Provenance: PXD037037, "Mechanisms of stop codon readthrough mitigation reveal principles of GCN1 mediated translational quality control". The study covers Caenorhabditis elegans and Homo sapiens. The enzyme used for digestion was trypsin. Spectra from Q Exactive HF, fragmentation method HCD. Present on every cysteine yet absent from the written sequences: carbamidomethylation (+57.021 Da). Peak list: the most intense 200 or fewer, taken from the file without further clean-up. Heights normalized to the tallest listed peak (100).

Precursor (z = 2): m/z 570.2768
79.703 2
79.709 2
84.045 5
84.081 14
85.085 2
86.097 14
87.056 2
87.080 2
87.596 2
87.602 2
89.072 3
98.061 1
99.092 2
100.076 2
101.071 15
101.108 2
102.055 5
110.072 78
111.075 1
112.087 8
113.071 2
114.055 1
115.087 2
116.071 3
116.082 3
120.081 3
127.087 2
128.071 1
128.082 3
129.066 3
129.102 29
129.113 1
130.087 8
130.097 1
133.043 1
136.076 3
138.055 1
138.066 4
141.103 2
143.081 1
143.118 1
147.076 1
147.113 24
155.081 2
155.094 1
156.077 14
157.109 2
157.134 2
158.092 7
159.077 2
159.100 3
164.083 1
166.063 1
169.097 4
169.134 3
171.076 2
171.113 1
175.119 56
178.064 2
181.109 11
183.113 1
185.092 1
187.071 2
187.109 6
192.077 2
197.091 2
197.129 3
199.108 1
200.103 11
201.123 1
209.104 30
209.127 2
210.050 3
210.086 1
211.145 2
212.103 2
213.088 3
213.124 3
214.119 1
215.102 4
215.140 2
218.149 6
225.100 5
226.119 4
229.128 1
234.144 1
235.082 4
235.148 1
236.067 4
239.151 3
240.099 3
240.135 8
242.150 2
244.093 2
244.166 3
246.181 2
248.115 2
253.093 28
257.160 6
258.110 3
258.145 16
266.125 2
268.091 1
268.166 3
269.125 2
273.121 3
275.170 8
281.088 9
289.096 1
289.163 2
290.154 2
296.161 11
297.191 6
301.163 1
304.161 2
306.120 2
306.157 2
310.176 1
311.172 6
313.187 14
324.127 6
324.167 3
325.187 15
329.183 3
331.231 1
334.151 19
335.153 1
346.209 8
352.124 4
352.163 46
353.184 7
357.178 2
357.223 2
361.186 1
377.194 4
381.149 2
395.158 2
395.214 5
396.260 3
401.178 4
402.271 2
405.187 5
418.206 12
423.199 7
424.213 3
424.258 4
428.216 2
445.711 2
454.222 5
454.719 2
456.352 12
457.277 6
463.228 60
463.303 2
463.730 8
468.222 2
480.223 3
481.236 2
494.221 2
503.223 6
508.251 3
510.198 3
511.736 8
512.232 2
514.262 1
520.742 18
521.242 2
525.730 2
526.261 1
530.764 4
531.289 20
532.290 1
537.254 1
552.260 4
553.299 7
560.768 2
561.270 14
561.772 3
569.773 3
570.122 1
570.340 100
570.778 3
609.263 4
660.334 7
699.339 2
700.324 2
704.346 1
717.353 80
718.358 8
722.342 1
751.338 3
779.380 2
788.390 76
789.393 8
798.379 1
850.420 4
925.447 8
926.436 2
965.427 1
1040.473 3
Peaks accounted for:
m/z 175.119: y1 +R
m/z 361.186: y3 +AD
m/z 418.206: y4 +G
m/z 531.289: y5 +L
m/z 660.334: y6 +E
m/z 717.353: y7 +G
m/z 788.390: y8 +A
m/z 925.447: y9 +H
m/z 463.228: y9++
m/z 1040.473: y10 +D
m/z 520.742: y10++
m/z 215.102: b2 +VD
m/z 352.163: b3 +H
m/z 423.199: b4 +A
m/z 480.223: b5 +G
m/z 609.263: b6 +E
m/z 722.342: b7 +L
m/z 965.427: b10 +GAD
m/z 157.109: y1-H2O
m/z 158.092: y1-NH3
m/z 273.121: y2-NH3
m/z 401.178: y4-NH3
m/z 514.262: y5-NH3
m/z 699.339: y7-H2O
m/z 700.324: y7-NH3
m/z 454.222: y9-H2O++
m/z 511.736: y10-H2O++
m/z 197.091: b2-H2O
m/z 334.151: b3-H2O
m/z 405.187: b4-H2O
m/z 187.109: a2
m/z 324.167: a3
m/z 561.270: parent-H2O++
m/z 101.071: int AG-CO
m/z 129.066: int AG
m/z 143.118: int LG-CO
m/z 159.077: int GE-CO
m/z 171.113: int LG
m/z 181.109: int HA-CO
m/z 187.071: int GE
m/z 209.104: int HA
m/z 225.100: int DH-CO
m/z 240.099: int AGE-H2O
m/z 242.150: int LGA
m/z 244.093: int GAD
m/z 253.093: int DH
m/z 258.110: int AGE
m/z 266.125: int HAG
m/z 357.178: int GELG
m/z 381.149: int DHAG
m/z 84.045: imm. E-H2O
m/z 86.097: imm. L/I
m/z 102.055: imm. E
m/z 110.072: imm. H
m/z 112.087: imm. R-NH3
m/z 129.113: imm. R
m/z 111.075: imm. H iso1
m/z 335.153: b3-H2O iso1
m/z 463.730: y9++ iso1
m/z 521.242: y10++ iso1
m/z 532.290: y5 iso1
m/z 561.772: parent-H2O++ iso1
m/z 718.358: y7 iso1
m/z 789.393: y8 iso1
Putative peptide: VDHAGELGADR
Certainty: secure, 99%
Formula: C46H74N16O18
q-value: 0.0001
Source protein: NADPH-dependent 3-demethoxyubiquinone 3-hydroxylase, mitochondrial (clk-1, P48376)
Taxon: Caenorhabditis elegans
Neutral mass: 1138.539 Da